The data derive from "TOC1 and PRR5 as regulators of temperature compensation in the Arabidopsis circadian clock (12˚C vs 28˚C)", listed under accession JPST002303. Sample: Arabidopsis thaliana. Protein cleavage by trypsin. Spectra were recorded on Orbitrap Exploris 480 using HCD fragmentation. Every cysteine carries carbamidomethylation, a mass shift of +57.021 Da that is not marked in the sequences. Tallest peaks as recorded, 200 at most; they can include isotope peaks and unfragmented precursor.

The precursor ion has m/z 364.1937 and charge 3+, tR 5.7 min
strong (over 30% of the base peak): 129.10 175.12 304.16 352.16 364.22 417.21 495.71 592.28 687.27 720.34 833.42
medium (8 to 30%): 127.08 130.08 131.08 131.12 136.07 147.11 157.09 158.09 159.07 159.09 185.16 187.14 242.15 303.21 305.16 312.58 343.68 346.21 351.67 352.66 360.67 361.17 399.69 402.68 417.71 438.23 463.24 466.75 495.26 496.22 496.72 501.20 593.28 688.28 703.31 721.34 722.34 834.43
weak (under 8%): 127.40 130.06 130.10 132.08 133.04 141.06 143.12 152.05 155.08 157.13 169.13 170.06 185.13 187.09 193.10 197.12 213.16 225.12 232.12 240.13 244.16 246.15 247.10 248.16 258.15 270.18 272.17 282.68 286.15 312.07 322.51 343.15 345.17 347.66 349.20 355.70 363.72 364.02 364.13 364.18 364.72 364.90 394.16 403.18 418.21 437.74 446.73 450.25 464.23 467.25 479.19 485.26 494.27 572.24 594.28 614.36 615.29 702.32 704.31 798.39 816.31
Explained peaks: y(1) at 175.12; y(2) at 303.21; y(3) at 463.24; y(3)++ at 232.12; y(4) at 592.28; y(5) at 720.34; y(5)++ at 360.67; y(6) at 833.42; y(6)++ at 417.21; y(7)++ at 466.75; y(8)++ at 495.26; b(2) at 159.07; b(3) at 258.15; y(1)-NH3 at 158.09; y(5)-H2O at 702.32; y(5)-NH3 at 703.31; y(5)-H2O++ at 351.67; y(5)-NH3++ at 352.16; b(2)-H2O at 141.06; b(3)-H2O at 240.13; a(2) at 131.08; internal GV-CO at 129.10; internal GV at 157.09; internal VI-CO at 185.16; internal VI at 213.16; internal IQ at 242.15; internal GVI at 270.18; imm(C(cam)) at 133.04; internal GV-CO isotope at 130.10; y(5)-NH3++ isotope at 352.66; y(5)++ isotope at 361.17; y(6)++ isotope at 417.71; y(6)++ 2nd isotope at 418.21; y(7)++ isotope at 467.25; y(4) isotope at 593.28; y(5)-NH3 isotope at 704.31; y(5) isotope at 721.34; y(5) 2nd isotope at 722.34; y(6) isotope at 834.43
Best match: TGVIQECKR
Confidence in the match: secure
Modifications: only the fixed ones
Monoisotopic mass: 1089.5601 Da
Precursor mass error: -0.7 ppm
Share of listed intensity explained: 58%
Order not shown by the fragments: none